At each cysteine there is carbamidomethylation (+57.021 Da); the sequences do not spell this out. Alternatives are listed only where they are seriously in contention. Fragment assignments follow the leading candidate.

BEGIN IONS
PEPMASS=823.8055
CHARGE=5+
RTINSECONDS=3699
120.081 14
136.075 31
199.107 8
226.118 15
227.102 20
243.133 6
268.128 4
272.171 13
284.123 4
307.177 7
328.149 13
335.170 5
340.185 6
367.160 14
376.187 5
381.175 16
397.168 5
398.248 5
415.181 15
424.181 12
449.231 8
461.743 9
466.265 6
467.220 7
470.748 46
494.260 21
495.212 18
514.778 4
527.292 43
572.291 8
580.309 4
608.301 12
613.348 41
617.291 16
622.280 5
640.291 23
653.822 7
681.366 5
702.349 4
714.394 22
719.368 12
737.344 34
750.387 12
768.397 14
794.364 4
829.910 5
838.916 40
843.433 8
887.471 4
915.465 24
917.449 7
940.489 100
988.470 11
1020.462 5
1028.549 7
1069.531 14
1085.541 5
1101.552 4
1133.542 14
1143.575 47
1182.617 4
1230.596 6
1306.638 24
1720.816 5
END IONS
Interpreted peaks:
120.081  imm(F)
136.075  imm(Y)
199.107  int. TP
226.118  int. PQ
227.102  int. EP
243.133  int. EL
272.171  y2
284.123  int. EPG
307.177  y5(2+)
328.149  int. TEP
340.185  int. PEL
367.160  int. PPGD
376.187  b8-NH3(2+)
381.175  int. PGPE
398.248  b4
415.181  int. PSTE
424.181  int. PPGDG
449.231  b9-H2O(2+)
461.743  y8-H2O(2+)
470.748  y8(2+)
494.260  int. PGPEL
514.778  b10(2+)
527.292  b5
572.291  b11(2+)
613.348  y5
617.291  int. PGSFLD
640.291  int. PSTEPQ
653.822  b12(2+)
681.366  b7
702.349  b13(2+)
714.394  y6
750.387  b8-H2O
768.397  b8
829.910  y16-H2O(2+)
838.916  y16(2+)
843.433  y7
887.471  a9
915.465  b9
940.489  y8
1028.549  b10
1069.531  y9
1085.541  y21(2+)
1143.575  b11
1182.617  y10
1306.638  b12
1720.816  b16
Assignment: RGLAEPGSFLDYPSTEPQPGPELPPGDGALEPETPMLPR, 0.99
Modified residues: none
Elemental formula: C183H280N46O60S
Precursor error: -2.0 ppm
Explained intensity: 82%
Backbone bonds with an ion: 19 of 38
Source protein: Reticulon-1 (RTN1, Q16799)
Precursor neutral mass: 4113.991 Da
Order taken from the database: R1-A4, P6-G7, S14-E16, P17-Q18, P19-L23, P24-A29, P35-L37, P38-R39

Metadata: Taxon: Homo sapiens. Digestion was done with trypsin. Fragmentation by HCD.